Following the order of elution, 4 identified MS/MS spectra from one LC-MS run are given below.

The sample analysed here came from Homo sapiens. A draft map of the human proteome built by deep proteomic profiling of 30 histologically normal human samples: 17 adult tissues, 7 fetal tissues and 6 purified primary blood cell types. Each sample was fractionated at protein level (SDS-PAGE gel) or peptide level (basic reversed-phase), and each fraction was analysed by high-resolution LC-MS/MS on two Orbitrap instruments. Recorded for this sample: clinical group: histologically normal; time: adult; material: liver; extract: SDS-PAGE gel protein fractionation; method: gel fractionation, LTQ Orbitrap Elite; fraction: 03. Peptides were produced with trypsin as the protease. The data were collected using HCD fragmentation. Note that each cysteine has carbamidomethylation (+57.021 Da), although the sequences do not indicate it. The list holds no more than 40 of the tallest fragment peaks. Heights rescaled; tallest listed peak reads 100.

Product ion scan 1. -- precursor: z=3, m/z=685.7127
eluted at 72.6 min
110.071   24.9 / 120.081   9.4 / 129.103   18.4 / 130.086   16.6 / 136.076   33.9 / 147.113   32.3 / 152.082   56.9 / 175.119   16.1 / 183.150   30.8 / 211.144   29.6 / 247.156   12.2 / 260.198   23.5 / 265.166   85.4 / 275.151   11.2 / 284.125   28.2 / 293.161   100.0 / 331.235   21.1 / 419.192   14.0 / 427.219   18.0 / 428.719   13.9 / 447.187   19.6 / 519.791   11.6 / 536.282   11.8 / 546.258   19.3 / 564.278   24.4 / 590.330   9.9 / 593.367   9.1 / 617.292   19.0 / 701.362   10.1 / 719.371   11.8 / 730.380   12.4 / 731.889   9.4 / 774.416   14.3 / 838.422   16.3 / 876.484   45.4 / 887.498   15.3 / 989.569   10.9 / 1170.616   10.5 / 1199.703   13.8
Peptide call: [Acetyl]-HLPTLDHPIIPADYVAIK (confident, 99%)
Annotated peaks: y1 147.113, y2 260.198, y3 331.235, y5 593.367, y8 876.484, y9 989.569, y11 1199.703, b2 293.161, b6 719.371, b7^2 428.719, b10^2 590.330, b13^2 731.889, y1-H2O 129.103, y1-NH3 130.086, b2-H2O 275.151, b6-H2O 701.362, b7-H2O 838.422, a1 152.082, a2 265.166, internal LP-CO 183.150, internal LP 211.144, internal PAD 284.125, internal PTLD 427.219, internal PADY 447.187, internal PADYV 546.258, internal PTLDH 564.278, internal PADYVA 617.292, H immonium 110.071, Y immonium 136.076

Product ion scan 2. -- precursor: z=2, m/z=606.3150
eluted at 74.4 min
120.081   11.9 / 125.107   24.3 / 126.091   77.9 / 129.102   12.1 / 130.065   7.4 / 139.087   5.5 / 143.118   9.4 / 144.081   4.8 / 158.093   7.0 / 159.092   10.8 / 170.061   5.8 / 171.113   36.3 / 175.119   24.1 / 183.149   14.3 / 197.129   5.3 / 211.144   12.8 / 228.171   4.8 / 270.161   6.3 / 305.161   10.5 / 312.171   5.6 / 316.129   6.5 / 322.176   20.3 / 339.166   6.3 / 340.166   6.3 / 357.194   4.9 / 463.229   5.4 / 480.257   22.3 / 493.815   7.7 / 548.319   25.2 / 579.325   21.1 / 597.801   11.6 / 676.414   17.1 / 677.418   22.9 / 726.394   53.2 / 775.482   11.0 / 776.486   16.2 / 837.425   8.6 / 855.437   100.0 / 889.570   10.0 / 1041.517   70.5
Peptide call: [Acetyl]-KWEFVSAFR (confident, 99%)
Annotated peaks: y1 175.119, y4 480.257, y5 579.325, y6 726.394, y7 855.437, y8 1041.517, b1 171.113, b2 357.194, y1-NH3 158.093, y2-NH3 305.161, y4-NH3 463.229, y7-H2O 837.425, b2-NH3 340.166, a1 143.118, parent-NH3^2 597.801, internal WE 316.129, F immonium 120.081, W immonium 159.092

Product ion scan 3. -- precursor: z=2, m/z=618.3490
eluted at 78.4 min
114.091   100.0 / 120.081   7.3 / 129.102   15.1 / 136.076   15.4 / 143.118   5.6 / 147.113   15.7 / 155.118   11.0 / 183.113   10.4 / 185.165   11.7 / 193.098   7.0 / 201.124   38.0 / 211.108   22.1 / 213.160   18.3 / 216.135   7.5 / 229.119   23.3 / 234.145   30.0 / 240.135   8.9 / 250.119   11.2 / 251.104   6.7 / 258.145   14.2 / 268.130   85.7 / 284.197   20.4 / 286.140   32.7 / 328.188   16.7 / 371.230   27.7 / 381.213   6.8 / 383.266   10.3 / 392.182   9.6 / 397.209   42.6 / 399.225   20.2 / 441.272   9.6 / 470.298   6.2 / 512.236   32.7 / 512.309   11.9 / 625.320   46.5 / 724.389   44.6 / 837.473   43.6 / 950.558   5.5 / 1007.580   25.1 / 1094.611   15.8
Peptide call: [Acetyl]-VSGLLVLDYSK (confident, 99%)
Annotated peaks: y1 147.113, y2 234.145, y3 397.209, y4 512.236, y5 625.320, y6 724.389, y7 837.473, y8 950.558, y9 1007.580, y10 1094.611, b2 229.119, b3 286.140, b4 399.225, b5 512.309, y1-H2O 129.102, y2-H2O 216.135, b2-H2O 211.108, b3-H2O 268.130, b4-H2O 381.213, a1 114.091, a2 201.124, a3 258.145, a4 371.230, internal LV-CO 185.165, internal LV 213.160, internal YS 251.104, internal GLL 284.197, internal VLD 328.188, internal GLLV 383.266, internal LDY 392.182, internal LVLD 441.272, Y immonium 136.076

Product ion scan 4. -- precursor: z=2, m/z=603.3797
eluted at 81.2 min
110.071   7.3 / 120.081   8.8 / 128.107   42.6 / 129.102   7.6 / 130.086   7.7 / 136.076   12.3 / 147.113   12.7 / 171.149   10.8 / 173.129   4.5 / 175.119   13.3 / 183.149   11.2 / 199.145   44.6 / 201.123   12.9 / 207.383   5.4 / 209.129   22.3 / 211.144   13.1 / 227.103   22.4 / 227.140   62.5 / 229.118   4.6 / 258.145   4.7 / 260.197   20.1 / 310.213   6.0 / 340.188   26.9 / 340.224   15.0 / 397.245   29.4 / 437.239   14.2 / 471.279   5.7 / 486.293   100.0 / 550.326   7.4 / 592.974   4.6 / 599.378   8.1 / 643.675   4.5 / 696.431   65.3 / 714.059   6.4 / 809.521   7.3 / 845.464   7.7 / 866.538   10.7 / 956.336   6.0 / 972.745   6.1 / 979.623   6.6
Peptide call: [Acetyl]-IALGIPLPEIK (confident, 99%)
Annotated peaks: y1 147.113, y2 260.197, y4 486.293, y5 599.378, y6 696.431, y7 809.521, y8 866.538, y9 979.623, b2 227.140, b3 340.224, b4 397.245, y1-H2O 129.102, y1-NH3 130.086, b2-H2O 209.129, a1 128.107, a2 199.145, internal IP-CO 183.149, internal IP 211.144, internal PE 227.103, internal LPE 340.188, internal PLPE 437.239, internal PLPEI 550.326